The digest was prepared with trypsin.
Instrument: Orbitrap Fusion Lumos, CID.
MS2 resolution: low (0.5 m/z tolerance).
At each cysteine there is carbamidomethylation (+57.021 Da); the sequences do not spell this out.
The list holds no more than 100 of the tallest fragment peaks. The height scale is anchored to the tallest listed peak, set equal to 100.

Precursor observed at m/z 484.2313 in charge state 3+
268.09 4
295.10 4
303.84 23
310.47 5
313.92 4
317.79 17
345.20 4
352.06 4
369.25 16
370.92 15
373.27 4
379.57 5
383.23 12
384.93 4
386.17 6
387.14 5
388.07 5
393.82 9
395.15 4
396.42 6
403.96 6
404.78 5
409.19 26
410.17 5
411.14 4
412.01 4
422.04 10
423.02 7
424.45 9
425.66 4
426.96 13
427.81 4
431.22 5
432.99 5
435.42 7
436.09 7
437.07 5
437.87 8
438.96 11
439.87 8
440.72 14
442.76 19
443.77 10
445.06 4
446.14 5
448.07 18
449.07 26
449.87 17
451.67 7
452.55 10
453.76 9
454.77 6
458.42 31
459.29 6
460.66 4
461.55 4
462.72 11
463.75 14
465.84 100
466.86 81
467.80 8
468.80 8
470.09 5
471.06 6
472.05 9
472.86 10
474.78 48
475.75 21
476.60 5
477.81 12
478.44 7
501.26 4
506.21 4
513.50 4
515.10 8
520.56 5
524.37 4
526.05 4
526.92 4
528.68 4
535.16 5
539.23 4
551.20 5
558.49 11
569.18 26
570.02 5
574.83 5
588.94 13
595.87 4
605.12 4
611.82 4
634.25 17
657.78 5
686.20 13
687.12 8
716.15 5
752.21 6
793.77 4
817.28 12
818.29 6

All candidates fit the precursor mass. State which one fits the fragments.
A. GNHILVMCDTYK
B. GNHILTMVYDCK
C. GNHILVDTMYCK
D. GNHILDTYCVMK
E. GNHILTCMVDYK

A

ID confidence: 0.95
Peak labels: y5 = 686.20 | y6 = 817.28 | y6^2+ = 409.19 | y7^2+ = 458.42 | y8^2+ = 515.10 | b4 = 422.04 | b5 = 535.16 | b6 = 634.25 | b6^2+ = 317.79 | b7^2+ = 383.23 | y6 iso1 = 818.29